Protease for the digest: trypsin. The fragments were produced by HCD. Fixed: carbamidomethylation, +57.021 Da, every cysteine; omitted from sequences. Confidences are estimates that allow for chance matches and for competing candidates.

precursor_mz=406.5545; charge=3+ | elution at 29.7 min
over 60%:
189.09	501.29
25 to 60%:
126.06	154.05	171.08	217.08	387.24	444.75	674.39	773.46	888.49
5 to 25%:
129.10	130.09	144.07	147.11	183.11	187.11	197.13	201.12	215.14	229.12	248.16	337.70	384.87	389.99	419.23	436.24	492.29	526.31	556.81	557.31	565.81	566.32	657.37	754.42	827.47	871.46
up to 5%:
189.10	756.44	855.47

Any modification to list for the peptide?
No, there is none to report.

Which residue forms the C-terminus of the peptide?
Lysine, i.e. K.

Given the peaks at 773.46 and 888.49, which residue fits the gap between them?
It works out to 115.03, which fits aspartate (D) (residue mass 115.03).

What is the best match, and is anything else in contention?
SELDVVRGNTK (99%)

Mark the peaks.
129.10 y1-H2O; 130.09 y1-NH3; 147.11 y1; 189.09 a2; 201.12 internal LD-CO; 217.08 b2; 229.12 internal LD; 248.16 y2; 337.70 y6++; 387.24 y7++; 419.23 y4; 436.24 y8-NH3++; 444.75 y8++; 492.29 y9-H2O++; 501.29 y9++; 556.81 y10-H2O++; 557.31 y5-H2O; 565.81 y10++; 657.37 y6-NH3; 674.39 y6; 756.44 y7-NH3; 773.46 y7; 871.46 y8-NH3; 888.49 y8

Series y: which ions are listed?
y1, y2, y4, y6, y7, y8, y9 and y10.